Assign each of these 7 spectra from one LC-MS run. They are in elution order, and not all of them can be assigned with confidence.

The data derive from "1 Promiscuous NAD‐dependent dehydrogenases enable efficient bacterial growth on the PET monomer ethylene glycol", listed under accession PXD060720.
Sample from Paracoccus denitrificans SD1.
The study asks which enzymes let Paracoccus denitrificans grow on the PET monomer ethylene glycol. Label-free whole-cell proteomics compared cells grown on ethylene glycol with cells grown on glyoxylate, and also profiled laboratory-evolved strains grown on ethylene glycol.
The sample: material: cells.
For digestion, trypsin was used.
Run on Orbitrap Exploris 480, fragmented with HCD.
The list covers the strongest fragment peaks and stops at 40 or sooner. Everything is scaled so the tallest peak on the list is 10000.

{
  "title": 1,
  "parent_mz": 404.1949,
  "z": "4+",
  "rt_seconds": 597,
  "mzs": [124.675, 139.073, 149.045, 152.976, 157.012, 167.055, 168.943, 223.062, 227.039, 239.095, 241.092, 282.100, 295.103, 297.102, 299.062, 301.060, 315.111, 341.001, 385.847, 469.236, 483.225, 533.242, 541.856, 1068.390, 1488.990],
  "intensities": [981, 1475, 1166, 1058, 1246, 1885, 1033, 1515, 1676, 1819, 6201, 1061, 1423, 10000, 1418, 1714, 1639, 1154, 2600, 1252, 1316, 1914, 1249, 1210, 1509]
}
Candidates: not identified

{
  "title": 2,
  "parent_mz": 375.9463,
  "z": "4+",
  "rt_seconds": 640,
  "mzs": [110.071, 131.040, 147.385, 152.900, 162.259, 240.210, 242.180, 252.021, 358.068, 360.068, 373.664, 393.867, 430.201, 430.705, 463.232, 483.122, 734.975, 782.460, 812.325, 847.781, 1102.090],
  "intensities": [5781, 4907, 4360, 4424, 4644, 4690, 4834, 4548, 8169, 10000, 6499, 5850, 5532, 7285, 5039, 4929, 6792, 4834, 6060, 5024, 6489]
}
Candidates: none found

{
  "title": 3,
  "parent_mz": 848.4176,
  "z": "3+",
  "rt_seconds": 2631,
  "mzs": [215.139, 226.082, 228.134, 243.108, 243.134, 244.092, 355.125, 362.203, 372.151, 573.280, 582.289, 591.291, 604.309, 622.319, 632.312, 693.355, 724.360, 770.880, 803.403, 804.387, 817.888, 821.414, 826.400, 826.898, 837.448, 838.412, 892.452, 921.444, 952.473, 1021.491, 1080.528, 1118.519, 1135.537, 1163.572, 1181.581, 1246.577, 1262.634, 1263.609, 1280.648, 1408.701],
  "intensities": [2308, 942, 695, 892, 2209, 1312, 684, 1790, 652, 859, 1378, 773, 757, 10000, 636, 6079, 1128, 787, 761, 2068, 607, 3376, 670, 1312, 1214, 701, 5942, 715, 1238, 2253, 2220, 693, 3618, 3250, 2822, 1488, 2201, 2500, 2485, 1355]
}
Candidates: not identified

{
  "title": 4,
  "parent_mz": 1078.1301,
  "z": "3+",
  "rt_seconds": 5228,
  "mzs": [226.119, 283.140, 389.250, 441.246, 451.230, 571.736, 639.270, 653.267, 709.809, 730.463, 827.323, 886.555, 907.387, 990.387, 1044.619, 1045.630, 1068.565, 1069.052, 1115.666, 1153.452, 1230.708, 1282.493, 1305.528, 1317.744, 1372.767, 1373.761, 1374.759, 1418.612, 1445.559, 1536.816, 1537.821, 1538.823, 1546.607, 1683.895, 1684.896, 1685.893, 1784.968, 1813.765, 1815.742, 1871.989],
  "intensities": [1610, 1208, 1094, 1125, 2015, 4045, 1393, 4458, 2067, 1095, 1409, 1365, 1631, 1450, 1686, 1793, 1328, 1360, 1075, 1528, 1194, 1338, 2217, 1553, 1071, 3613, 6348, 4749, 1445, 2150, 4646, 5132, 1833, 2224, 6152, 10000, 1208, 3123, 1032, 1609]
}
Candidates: no confident match

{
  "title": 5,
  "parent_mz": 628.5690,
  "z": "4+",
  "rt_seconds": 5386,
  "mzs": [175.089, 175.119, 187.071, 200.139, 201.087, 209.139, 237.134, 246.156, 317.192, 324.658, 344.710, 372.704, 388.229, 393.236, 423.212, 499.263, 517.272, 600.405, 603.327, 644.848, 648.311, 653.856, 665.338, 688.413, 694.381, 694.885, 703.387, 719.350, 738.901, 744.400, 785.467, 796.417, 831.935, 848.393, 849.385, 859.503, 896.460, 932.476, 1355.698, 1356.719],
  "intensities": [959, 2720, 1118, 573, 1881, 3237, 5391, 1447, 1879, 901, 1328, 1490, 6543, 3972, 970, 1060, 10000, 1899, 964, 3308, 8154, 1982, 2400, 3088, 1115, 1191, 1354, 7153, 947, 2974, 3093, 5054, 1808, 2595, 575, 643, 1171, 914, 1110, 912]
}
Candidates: no confident match
Part of the spectrum fits: HVWLEKPMALTVADAEAMEAAAR/4 at m/z 628.32, with y1 175.119, b2 237.134, y2 246.156, y3 317.192, y4 388.229, b3 423.212, y5 517.272, y6 648.311, b5 665.338, y7 719.350, y8 848.393

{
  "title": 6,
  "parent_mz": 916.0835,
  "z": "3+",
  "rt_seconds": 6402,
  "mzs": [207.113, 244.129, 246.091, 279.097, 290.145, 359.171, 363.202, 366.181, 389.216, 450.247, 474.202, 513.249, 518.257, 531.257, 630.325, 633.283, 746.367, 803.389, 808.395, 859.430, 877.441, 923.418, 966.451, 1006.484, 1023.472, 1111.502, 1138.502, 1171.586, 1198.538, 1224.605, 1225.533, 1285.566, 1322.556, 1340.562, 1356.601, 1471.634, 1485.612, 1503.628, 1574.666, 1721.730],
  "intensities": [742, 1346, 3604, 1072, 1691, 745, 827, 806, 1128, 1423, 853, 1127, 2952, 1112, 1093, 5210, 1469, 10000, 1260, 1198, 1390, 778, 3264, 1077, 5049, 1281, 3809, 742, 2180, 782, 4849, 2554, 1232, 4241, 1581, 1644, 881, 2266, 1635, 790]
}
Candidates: none found

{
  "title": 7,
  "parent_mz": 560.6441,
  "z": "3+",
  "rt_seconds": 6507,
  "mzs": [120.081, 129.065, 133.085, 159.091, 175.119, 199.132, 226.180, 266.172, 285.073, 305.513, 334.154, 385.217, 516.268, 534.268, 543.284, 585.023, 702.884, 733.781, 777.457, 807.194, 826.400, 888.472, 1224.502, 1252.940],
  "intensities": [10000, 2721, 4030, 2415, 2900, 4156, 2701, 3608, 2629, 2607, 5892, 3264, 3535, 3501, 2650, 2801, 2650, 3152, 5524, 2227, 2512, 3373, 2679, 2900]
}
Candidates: no reliable match